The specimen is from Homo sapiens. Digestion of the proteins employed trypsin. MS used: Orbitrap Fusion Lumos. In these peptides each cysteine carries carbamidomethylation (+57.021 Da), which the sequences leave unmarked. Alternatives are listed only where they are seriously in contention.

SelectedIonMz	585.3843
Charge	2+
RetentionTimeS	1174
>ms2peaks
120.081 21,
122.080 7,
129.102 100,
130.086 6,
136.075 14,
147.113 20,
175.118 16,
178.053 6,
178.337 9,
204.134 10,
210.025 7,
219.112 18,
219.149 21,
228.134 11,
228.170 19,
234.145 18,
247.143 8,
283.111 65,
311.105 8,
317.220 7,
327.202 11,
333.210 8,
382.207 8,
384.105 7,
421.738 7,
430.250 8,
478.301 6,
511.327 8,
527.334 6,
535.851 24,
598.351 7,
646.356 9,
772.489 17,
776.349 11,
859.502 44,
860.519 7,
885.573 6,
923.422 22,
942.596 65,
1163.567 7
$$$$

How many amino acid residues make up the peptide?
Length: 12 residues.

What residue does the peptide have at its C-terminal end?
K = lysine.

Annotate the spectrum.
129.102	y1-H2O
942.596	y10
535.851	y11 2+
147.113	y1
228.170	b2
234.145	y2
772.489	y8
228.134	int(GLG)
333.210	y3
885.573	y9
130.086	y1-NH3
527.334	y11-NH3 2+

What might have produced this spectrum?
VKGLGGLIVVSK (confident, 99%)

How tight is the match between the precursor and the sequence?
With a calculated m/z of 585.3844, the error comes to -0.3 ppm.

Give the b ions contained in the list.
b2.